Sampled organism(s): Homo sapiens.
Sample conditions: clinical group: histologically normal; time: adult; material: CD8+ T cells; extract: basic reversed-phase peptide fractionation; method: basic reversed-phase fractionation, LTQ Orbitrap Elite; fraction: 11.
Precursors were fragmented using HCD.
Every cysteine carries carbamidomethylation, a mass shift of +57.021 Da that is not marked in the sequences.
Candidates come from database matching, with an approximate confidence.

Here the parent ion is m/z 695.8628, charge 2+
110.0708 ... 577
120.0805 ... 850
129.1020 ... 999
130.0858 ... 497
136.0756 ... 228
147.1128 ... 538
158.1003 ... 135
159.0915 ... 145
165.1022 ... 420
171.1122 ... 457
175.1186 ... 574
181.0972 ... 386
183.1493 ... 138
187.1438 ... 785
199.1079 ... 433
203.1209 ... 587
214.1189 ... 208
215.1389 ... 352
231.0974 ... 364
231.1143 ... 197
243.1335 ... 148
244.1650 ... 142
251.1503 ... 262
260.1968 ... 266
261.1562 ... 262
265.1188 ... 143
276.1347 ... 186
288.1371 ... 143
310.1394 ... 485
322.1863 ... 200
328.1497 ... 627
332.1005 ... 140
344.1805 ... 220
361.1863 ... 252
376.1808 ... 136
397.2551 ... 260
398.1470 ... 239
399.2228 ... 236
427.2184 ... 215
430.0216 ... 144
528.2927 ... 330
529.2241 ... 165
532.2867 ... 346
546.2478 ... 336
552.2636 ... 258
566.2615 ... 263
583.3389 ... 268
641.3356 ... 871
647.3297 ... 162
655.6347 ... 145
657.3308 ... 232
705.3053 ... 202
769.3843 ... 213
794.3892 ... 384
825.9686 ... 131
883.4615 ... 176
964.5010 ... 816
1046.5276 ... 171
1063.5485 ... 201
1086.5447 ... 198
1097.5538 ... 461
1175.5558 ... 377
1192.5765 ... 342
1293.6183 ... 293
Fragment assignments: 147.11 [y1+ +K], 260.20 [y2+ +I], 397.26 [y3+ +H], 528.29 [y4+ +M], 657.33 [y5+ +E], 794.39 [y6+ +H], 964.50 [y8+ +GL], 532.29 [y9++ +V], 647.33 [y11++ +TE], 199.11 [b2+ +PT], 328.15 [b3+ +E], 427.22 [b4+ +V], 566.26 [b10++], 129.10 [y1-H2O+], 130.09 [y1-NH3+], 1046.53 [y9-NH3+], 181.10 [b2-H2O+], 310.14 [b3-H2O+], 171.11 [a2+], 399.22 [a4+], 398.15 [internal-HEM], 110.07 [imm. H]
Candidates, best first:
  PTEVGLHEMHIK (confidence 0.99)
Formula: C61H99N17O18S | Explained intensity: 43% | Species: Homo sapiens | Precursor neutral mass: 1389.711 Da